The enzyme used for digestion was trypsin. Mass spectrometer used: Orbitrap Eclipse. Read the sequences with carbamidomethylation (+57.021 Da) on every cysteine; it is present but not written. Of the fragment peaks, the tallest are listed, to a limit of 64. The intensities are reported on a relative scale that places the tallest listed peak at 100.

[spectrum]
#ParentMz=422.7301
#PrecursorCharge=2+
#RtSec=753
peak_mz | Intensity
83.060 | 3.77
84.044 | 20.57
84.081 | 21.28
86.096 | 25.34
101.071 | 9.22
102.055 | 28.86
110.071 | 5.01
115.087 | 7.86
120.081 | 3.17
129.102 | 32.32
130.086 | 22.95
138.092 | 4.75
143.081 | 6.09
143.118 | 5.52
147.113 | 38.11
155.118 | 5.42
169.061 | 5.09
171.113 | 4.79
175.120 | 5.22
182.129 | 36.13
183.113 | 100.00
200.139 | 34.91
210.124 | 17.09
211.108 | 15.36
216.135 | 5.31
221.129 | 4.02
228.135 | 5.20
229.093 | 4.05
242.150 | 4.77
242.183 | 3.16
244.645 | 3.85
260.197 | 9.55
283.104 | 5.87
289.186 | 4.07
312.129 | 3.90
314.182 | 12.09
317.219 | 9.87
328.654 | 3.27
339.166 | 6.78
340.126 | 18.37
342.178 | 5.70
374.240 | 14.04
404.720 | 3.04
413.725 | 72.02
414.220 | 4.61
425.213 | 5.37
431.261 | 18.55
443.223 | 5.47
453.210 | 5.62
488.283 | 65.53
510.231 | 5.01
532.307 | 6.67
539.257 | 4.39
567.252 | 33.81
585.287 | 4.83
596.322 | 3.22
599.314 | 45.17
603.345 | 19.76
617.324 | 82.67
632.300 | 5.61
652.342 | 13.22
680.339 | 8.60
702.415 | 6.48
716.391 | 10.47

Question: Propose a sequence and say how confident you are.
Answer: {"QVEGGGGLK": 0.99}

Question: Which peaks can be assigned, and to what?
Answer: 84.044 -> imm(E-H2O); 84.081 -> imm(K-NH3); 86.096 -> imm(L/I); 101.071 -> a1; 102.055 -> imm(E); 129.102 -> y1-H2O; 130.086 -> y1-NH3; 143.118 -> internal GL-CO; 147.113 -> y1; 171.113 -> internal GL; 200.139 -> a2; 210.124 -> b2-H2O; 211.108 -> b2-NH3; 216.135 -> y5++; 228.135 -> b2; 229.093 -> internal GGGG; 244.645 -> y6++; 260.197 -> y2; 317.219 -> y3; 339.166 -> b3-H2O; 374.240 -> y4; 413.725 -> prec-H2O++; 414.220 -> prec-NH3++; 431.261 -> y5; 453.210 -> b5-H2O; 488.283 -> y6; 510.231 -> b6-H2O; 567.252 -> b7-H2O; 599.314 -> y7-H2O; 617.324 -> y7; 680.339 -> b8-H2O; 716.391 -> y8

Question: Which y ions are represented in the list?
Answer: y1, y2, y3, y4, y5, y6, y7 and y8.